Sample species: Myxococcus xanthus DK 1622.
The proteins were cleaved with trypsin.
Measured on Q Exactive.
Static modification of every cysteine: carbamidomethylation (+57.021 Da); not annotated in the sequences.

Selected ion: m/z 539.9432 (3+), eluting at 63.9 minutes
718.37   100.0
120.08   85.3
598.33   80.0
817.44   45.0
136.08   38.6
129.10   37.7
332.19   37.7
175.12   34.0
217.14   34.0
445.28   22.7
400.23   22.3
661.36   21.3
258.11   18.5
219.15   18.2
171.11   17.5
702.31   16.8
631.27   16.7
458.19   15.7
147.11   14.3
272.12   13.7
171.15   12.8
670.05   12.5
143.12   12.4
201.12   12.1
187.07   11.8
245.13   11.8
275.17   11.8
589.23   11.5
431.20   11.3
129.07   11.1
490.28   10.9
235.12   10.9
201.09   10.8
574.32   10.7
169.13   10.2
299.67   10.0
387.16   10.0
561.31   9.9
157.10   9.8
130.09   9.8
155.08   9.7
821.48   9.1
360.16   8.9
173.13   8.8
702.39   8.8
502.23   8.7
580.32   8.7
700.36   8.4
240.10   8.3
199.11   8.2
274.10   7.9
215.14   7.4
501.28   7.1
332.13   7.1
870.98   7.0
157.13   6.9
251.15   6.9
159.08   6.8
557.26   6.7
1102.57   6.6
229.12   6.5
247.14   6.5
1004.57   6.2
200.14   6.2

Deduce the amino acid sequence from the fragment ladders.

The precursor ion (m/z 539.9432, charge 3+) has a neutral mass of 1616.808 Da.

The y-ion series, read from the C-terminus, with a start of 19.018 (water plus a proton):
y1 147.11: +128.09 = K
y? 275.17: +128.06 = a gap, perhaps Q, or A + G
y? 332.19: +57.02 = G
y? 445.28: +113.09 = L/I
y? 574.32: +129.04 = E
y? 661.36: +87.04 = S
y? 718.37: +57.01 = G
y? 817.44: +99.07 = V
Intact peptide (MH+) less the final y ion: 800.38 = residues not identified by this step

b ladder, starting at 1.007 for a proton, read from the N-terminus:
b2 245.13: +244.12 = a gap, perhaps F + P, or L/I + M
b3 360.16: +115.03 = D
b4 431.20: +71.04 = A
b5 502.23: +71.03 = A
b6 631.27: +129.04 = E
b7 702.31: +71.04 = A

The complement of y 817.44 lies 99.07 from b 702.31: V

Combined: {244.12}DAAEAVVGSELG{128.06}K. These steps give only the mass of each gap. L is written for L/I.

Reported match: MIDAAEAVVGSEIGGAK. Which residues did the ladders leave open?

244.12 = MI (calculated 244.125)
128.06 = GA (calculated 128.059)
Calculated mass 1616.808 Da; observed 1616.808 Da.

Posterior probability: 0.99
Peaks accounted for: [(129.10, "y(1)-H2O"), (130.09, "y(1)-NH3"), (147.11, "y(1)"), (200.14, "y(2)-H2O"), (201.12, "y(2)-NH3"), (217.14, "a(2)"), (245.13, "b(2)"), (258.11, "int(DAA)"), (272.12, "int(AAE)"), (274.10, "int(GSE)"), (275.17, "y(3)"), (332.19, "y(4)"), (360.16, "b(3)"), (431.20, "b(4)"), (445.28, "y(5)"), (502.23, "b(5)"), (574.32, "y(6)"), (631.27, "b(6)"), (661.36, "y(7)"), (700.36, "y(8)-H2O"), (702.31, "b(7)"), (718.37, "y(8)"), (817.44, "y(9)")]